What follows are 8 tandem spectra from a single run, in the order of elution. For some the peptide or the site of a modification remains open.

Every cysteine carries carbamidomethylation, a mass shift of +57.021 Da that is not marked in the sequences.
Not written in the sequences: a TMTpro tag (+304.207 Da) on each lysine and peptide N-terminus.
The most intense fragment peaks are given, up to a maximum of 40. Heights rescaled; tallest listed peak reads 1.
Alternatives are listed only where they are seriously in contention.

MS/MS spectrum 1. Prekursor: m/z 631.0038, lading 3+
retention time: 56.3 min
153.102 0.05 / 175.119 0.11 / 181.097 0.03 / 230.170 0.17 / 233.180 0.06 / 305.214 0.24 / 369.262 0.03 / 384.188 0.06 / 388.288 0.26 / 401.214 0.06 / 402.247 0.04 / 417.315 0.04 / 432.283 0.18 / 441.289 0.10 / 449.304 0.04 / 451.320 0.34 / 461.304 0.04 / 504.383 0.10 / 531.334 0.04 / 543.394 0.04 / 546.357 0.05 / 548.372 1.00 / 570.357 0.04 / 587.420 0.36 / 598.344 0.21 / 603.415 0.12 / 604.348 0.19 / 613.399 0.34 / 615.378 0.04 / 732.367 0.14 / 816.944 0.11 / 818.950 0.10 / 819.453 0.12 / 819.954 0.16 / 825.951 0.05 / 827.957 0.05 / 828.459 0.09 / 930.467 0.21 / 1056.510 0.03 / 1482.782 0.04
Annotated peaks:
y1: 175.12
cleaved tag: 305.21
b1++: 369.26
y3-NH3: 384.19
y3: 401.21
b3-H3PO4++: 432.28
b5-H3PO4++: 531.33
precursor-H3PO4+++: 598.34
b7-H3PO4++: 615.38
y6: 732.37
y8: 930.47
y10-H3PO4: 1056.51
Likeliest peptide: KGS[Phospho]PTPAYPER, almost certain
Modified residues: phosphorylation on S3
Molecular formula: C69[13C]14H134N17[15N]4O26P
Precursor error: -0.1 ppm
Bond coverage: 5 of 10
From protein: Protein FAM83H (Fam83h, Q148V8)
Observed mass: 1889.990 Da

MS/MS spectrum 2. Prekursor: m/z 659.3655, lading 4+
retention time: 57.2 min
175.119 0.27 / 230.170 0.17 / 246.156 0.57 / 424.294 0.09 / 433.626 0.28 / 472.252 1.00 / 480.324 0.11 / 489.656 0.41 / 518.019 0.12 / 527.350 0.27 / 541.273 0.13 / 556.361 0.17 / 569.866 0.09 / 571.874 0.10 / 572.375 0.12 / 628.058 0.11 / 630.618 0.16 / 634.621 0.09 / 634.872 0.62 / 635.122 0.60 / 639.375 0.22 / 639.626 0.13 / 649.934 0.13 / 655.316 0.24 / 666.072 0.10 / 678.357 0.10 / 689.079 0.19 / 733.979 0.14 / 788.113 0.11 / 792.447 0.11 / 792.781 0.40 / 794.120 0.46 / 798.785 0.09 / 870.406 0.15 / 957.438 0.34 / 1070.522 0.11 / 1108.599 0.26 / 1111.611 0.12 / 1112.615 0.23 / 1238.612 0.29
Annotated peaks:
y1: 175.12
y2: 246.16
b3+++: 433.63
y4: 472.25
b5+++: 489.66
b6+++: 527.35
y5-H3PO4: 541.27
b7+++: 556.36
b9+++: 628.06
precursor-H3PO4++++: 634.87
precursor-H3PO4++++ 13C: 635.12
b3++: 649.93
y6-H3PO4: 655.32
b10+++: 666.07
b5++: 733.98
y8-H3PO4: 870.41
y9-H3PO4: 957.44
y10-H3PO4: 1070.52
y12-H3PO4: 1238.61
Likeliest peptide: KKEPAISSQNS[Phospho]PEAR, almost certain
Modified residues: phosphorylation on S11
Molecular formula: C92[13C]21H192N25[15N]6O37P
Precursor error: -1.2 ppm
Bond coverage: 9 of 14
From protein: Transcription elongation factor A protein 1 (Tcea1, P10711)
Protein positions: 90-104
Observed mass: 2633.433 Da

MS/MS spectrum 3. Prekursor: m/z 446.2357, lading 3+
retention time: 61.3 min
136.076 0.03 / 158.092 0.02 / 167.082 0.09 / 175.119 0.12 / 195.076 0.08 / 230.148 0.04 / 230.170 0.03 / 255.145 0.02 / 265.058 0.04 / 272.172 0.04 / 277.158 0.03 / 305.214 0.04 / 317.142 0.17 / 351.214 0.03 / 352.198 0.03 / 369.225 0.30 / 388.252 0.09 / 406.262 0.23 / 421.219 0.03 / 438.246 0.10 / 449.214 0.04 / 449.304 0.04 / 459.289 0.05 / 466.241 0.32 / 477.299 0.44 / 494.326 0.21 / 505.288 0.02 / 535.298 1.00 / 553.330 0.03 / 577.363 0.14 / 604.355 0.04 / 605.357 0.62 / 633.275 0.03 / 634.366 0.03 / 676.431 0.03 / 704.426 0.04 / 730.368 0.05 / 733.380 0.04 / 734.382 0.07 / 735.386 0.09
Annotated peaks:
y1-NH3: 158.09
y1: 175.12
y2-NH3: 255.15
int(PS[Phospho]): 265.06
y2: 272.17
cleaved tag: 305.21
y5++: 317.14
y3-H2O: 351.21
y3-NH3: 352.20
y3: 369.23
b1: 406.26
y4-H3PO4: 438.25
a2: 449.30
b2-H2O: 459.29
b2: 477.30
y5-H3PO4: 535.30
a3: 577.36
b3: 605.36
y5: 633.28
y6-H3PO4: 634.37
a4: 676.43
b4: 704.43
Likeliest peptide: TAQVPS[Phospho]PPR, almost certain
Modified residues: phosphorylation on S6
Molecular formula: C49[13C]7H95N14[15N]2O19P
Precursor error: -1.5 ppm
Bond coverage: 7 of 8
From protein: Apoptotic chromatin condensation inducer in the nucleus (Acin1, Q9JIX8)
Protein positions: 998-1006
Observed mass: 1335.685 Da

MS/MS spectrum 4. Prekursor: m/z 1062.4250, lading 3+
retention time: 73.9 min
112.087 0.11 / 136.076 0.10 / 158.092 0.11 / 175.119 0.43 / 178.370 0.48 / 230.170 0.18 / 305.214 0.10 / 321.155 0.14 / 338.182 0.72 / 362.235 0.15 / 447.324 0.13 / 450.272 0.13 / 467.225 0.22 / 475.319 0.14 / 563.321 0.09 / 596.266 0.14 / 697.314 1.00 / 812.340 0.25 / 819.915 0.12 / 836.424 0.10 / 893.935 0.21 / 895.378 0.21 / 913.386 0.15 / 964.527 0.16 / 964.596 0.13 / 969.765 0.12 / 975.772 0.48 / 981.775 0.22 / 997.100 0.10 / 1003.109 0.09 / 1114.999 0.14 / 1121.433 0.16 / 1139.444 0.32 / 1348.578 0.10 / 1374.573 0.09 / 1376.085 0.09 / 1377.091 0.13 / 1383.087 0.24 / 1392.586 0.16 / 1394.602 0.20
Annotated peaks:
immonium R-NH3: 112.09
immonium Y: 136.08
y1-NH3: 158.09
y1: 175.12
cleaved tag: 305.21
y2-NH3: 321.16
y2: 338.18
b1: 362.24
a2: 447.32
y3: 467.23
b2: 475.32
y4: 596.27
y5: 697.31
y6: 812.34
y7-H3PO4: 895.38
y9-H3PO4: 1139.44
Likeliest peptide: GLM[Oxidation]AGGRPEGQYS[Phospho]EDEDT[Phospho]DTEEYR, about even; GLM[Oxidation]AGGRPEGQY[Phospho]SEDEDT[Phospho]DTEEYR, less likely; GLM[Oxidation]AGGRPEGQY[Phospho]S[Phospho]EDEDTDTEEYR, less likely
The doubt is over which residue is modified.
From protein: Chaperone Ric-8A (Ric8a, Q3TIR3)
Protein positions: 423-446
Observed mass: 3184.253 Da

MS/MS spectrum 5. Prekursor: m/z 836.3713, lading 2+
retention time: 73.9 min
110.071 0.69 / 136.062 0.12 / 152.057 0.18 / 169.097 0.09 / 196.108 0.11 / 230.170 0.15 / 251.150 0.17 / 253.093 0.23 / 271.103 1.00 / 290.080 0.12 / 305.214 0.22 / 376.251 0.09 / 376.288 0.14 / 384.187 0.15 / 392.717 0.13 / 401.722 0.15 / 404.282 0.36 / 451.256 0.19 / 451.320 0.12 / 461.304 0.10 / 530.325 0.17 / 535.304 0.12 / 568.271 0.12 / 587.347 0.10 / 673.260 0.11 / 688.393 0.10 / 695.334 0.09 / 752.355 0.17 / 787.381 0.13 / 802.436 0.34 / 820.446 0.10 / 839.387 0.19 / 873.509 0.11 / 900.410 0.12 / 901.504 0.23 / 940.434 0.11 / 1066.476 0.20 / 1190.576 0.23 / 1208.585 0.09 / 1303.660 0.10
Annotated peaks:
immonium H: 110.07
int(LH): 251.15
y2-H2O: 253.09
y2: 271.10
int(CE): 290.08
cleaved tag: 305.21
a1: 376.29
y3: 384.19
b1: 404.28
b2: 461.30
b3-H3PO4: 530.33
b4-H3PO4: 587.35
y5: 673.26
b5-H3PO4: 688.39
precursor-H3PO4++: 787.38
b6-H3PO4: 802.44
b6: 900.41
b7-H3PO4: 901.50
b9-H3PO4: 1190.58
b10-H3PO4: 1303.66
Likeliest peptide: VGS[Phospho]GTNVCELHD, almost certain
Modified residues: phosphorylation on S3
Molecular formula: C59[13C]7H108N17[15N]2O27PS
Precursor error: -0.9 ppm
Bond coverage: 6 of 11
From protein: Intraflagellar transport-associated protein (Iftap, Q9CQI4)
Protein positions: 233-244
Observed mass: 1670.728 Da

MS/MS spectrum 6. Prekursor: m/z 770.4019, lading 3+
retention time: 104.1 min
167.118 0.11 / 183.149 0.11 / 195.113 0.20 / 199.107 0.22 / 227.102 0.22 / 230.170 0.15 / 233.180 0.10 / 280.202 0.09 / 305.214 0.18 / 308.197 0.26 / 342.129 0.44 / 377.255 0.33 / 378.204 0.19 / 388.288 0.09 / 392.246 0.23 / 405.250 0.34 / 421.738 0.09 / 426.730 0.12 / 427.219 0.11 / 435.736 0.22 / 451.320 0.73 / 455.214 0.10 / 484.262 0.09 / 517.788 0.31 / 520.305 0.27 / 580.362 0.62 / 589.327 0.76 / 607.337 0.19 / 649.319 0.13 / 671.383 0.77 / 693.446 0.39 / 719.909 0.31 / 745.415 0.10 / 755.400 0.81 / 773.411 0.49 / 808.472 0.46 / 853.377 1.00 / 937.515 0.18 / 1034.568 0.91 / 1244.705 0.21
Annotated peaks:
int(PP-CO): 167.12
int(PP): 195.11
int(PE-CO): 199.11
int(PE): 227.10
cleaved tag: 305.21
int(PPL): 308.20
int(PED): 342.13
b1: 392.25
int(PPPL): 405.25
y1: 451.32
int(LPED): 455.21
y6++: 517.79
b2: 520.31
y2: 580.36
b3-H3PO4: 589.33
int(PPLPED): 649.32
y9++: 671.38
y3: 693.45
y10++: 719.91
b5-H3PO4: 773.41
y4: 808.47
b5-H2O: 853.38
y5: 937.52
y6: 1034.57
y8: 1244.71
Likeliest peptide: SQS[Phospho]PSPPPLPEDLEK, highly likely; SQSPS[Phospho]PPPLPEDLEK, less likely
The doubt is over which residue is modified.
Modified residues: phosphorylation on S3
Molecular formula: C87[13C]14H164N19[15N]4O35P
Precursor error: -0.4 ppm
Bond coverage: 11 of 14
From protein: Apoptotic chromatin condensation inducer in the nucleus (Acin1, Q9JIX8)
Protein positions: 387-401
Observed mass: 2308.184 Da

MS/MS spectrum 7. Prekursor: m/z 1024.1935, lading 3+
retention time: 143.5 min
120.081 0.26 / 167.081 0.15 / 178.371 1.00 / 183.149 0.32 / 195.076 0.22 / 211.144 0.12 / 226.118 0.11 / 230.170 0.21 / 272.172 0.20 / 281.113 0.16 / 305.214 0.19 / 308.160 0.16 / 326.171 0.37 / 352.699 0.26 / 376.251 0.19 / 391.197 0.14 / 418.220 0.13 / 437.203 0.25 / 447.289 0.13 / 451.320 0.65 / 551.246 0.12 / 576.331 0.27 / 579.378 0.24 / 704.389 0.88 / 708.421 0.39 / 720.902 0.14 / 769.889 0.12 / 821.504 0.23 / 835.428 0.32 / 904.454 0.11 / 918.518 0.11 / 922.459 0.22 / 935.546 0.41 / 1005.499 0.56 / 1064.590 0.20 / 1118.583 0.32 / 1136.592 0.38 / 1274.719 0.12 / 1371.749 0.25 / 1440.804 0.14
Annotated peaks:
int(LP-CO): 183.15
int(LP): 211.14
cleaved tag: 305.21
int(PID): 326.17
b1: 376.25
b2: 447.29
y1: 451.32
b3: 576.33
y2: 579.38
b4: 704.39
y3: 708.42
y10-H3PO4++: 720.90
y10++: 769.89
y4: 821.50
b5: 835.43
b6-H2O: 904.45
y5-NH3: 918.52
b6: 922.46
y5: 935.55
b7-H2O: 1005.50
y6: 1064.59
y17++: 1118.58
b8: 1136.59
y8: 1274.72
y10-H3PO4: 1440.80
Likeliest peptide: AAEQMSTLPIDAPS[Phospho]PLENLEQK, almost certain
Modified residues: phosphorylation on S14
Molecular formula: C118[13C]14H219N28[15N]4O46PS
Precursor error: -0.1 ppm
Bond coverage: 15 of 21
From protein: Microtubule-associated protein 4 (Map4, P27546)
Protein positions: 604-625
Observed mass: 3069.559 Da

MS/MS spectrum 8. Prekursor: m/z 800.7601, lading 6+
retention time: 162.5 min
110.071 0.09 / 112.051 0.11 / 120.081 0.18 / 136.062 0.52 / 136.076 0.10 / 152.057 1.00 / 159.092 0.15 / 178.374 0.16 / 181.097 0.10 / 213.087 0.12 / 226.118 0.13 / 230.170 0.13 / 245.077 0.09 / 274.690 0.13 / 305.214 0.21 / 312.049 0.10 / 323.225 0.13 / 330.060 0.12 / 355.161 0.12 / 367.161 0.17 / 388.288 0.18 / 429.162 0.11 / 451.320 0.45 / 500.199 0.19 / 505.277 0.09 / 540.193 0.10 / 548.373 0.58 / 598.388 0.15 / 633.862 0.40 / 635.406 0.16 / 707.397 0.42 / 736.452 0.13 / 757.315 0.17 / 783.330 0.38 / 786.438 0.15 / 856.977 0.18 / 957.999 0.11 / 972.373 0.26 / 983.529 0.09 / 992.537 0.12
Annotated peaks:
immonium F: 120.08
immonium W: 159.09
y2++: 274.69
cleaved tag: 305.21
y1: 451.32
int(PPPAAA): 505.28
y2: 548.37
b6++: 633.86
y3: 635.41
b7++: 707.40
y4: 736.45
b9++: 856.98
b12-H3PO4++: 992.54
Likeliest peptide: KGEDLDFWLSTT[Phospho]PPPAAAPIPAPSTEELAASTITSPK, less likely; KGEDLDFWLS[Phospho]TTPPPAAAPIPAPSTEELAASTITSPK, less likely; KGEDLDFWLSTTPPPAAAPIPAPSTEELAAS[Phospho]TITSPK, less likely; KGEDLDFWLST[Phospho]TPPPAAAPIPAPSTEELAASTITSPK, less likely
The doubt is over which residue is modified.
Observed mass: 4798.517 Da

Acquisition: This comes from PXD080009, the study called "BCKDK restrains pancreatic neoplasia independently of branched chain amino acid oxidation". This one is from Mus musculus. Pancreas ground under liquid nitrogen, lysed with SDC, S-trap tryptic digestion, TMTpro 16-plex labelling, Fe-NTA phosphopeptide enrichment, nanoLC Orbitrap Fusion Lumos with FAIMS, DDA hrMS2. Sample details: material: pancreas tissue; extract: phosphopeptide enrichment (Fe-NTA). Proteolysis was carried out with trypsin. MS/MS on Orbitrap Fusion Lumos, fragmentation by HCD.